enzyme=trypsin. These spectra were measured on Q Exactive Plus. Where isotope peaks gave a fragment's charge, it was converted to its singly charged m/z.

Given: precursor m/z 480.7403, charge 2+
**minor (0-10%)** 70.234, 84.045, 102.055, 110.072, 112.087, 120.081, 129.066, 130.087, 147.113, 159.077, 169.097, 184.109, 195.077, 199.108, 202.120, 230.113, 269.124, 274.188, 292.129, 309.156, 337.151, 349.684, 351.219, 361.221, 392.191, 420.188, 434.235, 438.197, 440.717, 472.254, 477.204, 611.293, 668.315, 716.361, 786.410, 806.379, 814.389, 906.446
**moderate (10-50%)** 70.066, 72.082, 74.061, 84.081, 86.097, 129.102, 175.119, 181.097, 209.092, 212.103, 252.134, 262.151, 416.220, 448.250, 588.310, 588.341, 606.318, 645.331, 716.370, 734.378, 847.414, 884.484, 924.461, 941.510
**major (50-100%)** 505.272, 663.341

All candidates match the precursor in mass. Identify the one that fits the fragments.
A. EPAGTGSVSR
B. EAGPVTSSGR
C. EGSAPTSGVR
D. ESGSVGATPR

Pick A, EPAGTGSVSR. b and y ions matched in the spectrum: 9 for A, 3 for B, 3 for C and 2 for D.

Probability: 99%
Annotated peaks: 70.066: imm(P), 72.082: imm(V), 74.061: imm(T), 84.045: imm(E-H2O), 102.055: a1, 112.087: imm(R-NH3), 129.066: int AG, 159.077: int GT, 169.097: int PA, 175.119: y1, 199.108: a2, 209.092: b2-H2O, 212.103: int AGT-H2O, 230.113: int AGT, 262.151: y2, 337.151: b4-H2O, 361.221: y3, 416.220: y9++, 438.197: b5-H2O, 448.250: y4, 505.272: y5, 588.310: y6-H2O, 606.318: y6, 645.331: y7-H2O, 663.341: y7, 716.370: y8-H2O, 734.378: y8